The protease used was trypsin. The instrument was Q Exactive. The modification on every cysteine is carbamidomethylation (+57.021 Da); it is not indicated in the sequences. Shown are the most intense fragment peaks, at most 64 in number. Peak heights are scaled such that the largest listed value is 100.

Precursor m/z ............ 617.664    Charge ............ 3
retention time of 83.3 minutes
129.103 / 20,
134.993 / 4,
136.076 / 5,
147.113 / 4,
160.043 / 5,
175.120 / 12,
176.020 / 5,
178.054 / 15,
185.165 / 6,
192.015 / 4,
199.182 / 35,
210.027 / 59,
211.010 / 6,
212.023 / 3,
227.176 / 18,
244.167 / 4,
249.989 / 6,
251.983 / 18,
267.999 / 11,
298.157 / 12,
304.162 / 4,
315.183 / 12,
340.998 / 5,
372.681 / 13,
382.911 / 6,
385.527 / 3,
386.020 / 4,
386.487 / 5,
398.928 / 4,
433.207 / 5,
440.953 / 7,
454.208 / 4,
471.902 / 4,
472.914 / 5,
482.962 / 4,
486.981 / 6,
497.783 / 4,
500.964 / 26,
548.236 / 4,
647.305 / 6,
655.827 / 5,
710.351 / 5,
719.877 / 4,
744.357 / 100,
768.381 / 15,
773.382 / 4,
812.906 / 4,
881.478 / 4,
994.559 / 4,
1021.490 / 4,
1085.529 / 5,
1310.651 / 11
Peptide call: IIWKPQNNIPVDEER
Match confidence: confident
Chemical formula: C83H131N23O25
Theoretical neutral mass: 1849.9686 Da
Share of listed intensity explained: 45%
Cleavages seen: 11 of 14
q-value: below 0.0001
Peak identities:
y1 175.120
y2 304.162
y3 433.207
y4 548.236
y5 647.305
y6 744.357
y6 2+ 372.681
y9 1085.529
y11 1310.651
y11 2+ 655.827
y12 2+ 719.877
y13 2+ 812.906
b2 227.176
b8 994.559
b8 2+ 497.783
a2 199.182
int(WK) 315.183
int(PQNN) 454.208